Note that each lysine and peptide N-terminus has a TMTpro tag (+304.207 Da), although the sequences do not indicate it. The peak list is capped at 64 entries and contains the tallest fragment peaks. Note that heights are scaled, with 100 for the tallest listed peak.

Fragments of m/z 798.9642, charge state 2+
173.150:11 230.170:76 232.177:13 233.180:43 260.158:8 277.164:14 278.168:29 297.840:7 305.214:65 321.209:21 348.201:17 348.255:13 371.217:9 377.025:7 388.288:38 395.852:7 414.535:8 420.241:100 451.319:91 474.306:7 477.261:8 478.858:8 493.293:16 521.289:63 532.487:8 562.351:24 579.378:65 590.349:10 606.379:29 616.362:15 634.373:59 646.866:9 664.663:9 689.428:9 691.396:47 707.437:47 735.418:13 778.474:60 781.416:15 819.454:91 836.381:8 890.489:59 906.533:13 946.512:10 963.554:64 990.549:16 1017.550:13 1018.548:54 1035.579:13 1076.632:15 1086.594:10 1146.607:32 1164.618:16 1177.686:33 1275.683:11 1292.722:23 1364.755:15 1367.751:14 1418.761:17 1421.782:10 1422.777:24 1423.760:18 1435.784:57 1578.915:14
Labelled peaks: 305.214 intact tag, 420.241 b1, 451.319 y1, 493.293 a2, 521.289 b2, 562.351 y2-NH3, 579.378 y2, 606.379 a3, 616.362 b3-H2O, 634.373 b3, 689.428 y3-H2O, 691.396 b4, 707.437 y3, 778.474 y4, 819.454 b5, 890.489 b6, 906.533 y5, 963.554 y6, 990.549 a7, 1018.548 b7, 1076.632 y7, 1146.607 b8, 1177.686 y8
Top candidate: DTLGQAQQK (99%)
Calculated monoisotopic mass: 1595.9128 Da
Bonds covered: 8 of 8
Protein: Calcium-binding and coiled-coil domain-containing protein 1 (Calcoco1, Q8CGU1)
Taxon: Mus musculus
Residues whose order the peaks leave open: none

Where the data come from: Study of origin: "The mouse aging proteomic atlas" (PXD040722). Source organism: Mus musculus. The sample: strain: C57BL/6J; genotype: wild type; mixed in run: ages 6, 15, 24 and 30 months. Protein cleavage by trypsin. These spectra were measured on Orbitrap Fusion Lumos.